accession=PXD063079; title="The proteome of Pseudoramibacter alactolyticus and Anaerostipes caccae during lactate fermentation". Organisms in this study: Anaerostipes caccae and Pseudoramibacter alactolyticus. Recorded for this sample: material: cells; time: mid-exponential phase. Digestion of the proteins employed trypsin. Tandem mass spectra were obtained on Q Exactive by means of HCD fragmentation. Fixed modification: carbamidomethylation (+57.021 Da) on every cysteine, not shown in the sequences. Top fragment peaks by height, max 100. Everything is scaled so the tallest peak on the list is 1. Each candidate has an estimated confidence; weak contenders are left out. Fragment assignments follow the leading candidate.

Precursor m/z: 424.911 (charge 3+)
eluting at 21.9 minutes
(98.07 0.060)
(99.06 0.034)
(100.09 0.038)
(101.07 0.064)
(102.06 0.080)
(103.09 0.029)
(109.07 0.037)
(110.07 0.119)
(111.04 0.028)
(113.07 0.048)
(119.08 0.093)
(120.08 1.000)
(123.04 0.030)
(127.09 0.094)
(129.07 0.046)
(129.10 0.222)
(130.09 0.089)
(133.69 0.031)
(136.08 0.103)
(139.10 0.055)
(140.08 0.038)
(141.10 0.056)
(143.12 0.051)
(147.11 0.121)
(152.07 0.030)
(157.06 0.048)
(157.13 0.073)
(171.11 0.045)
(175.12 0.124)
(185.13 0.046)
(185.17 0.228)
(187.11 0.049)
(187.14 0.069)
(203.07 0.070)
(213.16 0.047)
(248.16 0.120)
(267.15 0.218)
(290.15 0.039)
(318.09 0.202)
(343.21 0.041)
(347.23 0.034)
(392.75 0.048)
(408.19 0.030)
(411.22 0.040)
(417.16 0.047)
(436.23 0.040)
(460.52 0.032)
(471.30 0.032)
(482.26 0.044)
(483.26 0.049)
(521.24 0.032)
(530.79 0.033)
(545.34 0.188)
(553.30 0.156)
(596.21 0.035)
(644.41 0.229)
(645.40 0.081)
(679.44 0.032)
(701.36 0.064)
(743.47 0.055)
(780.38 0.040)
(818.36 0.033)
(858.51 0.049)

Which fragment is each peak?
y_1 = 175.12; y_4 = 545.34; y_5 = 644.41; y_6 = 743.47; y_7 = 858.51; y_9 2+ = 530.79; b_2 = 213.16; a_2 = 185.17; imm E = 102.06

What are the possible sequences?
LVSDDVVEIKR [near certain]

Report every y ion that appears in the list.
y1, y4, y5, y6, y7 and y9.

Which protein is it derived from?
HPr kinase/phosphorylase (hprK, B0MAR1, Anaerostipes caccae), residues 179 to 189.

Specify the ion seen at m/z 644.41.
For m/z 644.41, the assignment is y_5: the last 5 residues (VEIKR), charge 1+.

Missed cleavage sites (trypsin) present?
1 missed, following K10.